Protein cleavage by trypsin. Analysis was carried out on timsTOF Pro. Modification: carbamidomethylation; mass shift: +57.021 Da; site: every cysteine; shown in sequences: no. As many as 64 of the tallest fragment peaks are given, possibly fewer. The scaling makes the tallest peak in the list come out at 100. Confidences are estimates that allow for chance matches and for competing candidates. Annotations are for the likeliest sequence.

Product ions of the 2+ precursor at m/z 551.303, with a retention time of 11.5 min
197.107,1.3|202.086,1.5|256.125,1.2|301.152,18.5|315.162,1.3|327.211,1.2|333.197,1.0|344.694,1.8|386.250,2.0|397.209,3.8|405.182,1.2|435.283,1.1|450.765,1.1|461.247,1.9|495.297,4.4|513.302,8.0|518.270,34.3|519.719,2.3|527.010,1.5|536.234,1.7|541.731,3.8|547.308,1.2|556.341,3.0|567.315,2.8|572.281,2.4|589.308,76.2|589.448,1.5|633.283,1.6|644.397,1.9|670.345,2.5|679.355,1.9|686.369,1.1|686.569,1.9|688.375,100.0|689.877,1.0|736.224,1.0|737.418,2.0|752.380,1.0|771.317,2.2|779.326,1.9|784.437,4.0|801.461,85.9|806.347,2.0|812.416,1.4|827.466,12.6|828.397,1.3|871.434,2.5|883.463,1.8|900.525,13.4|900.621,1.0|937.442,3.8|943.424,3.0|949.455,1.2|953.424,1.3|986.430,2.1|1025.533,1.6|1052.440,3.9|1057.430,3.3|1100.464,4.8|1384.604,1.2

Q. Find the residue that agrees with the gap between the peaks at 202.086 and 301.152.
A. Spacing 99.066 -> valine (V), residue mass 99.068.

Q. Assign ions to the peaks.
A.
y4	461.247
y5 +G	518.270
y6 +A	589.308
y7 +V	688.375
y7++	344.694
y8 +L	801.461
y9 +V	900.525
y9++	450.765
b2 +SN	202.086
b3 +V	301.152
b5 +LV	513.302
y6-NH3	572.281
y8-NH3	784.437
b4-NH3	397.209
b5-H2O	495.297
b6-NH3	567.315

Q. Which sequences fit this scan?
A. SNVLVAGQTGR - 99%

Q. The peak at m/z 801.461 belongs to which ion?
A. The ion y8 accounts for m/z 801.461: the last 8 residues (LVAGQTGR), charge 1+.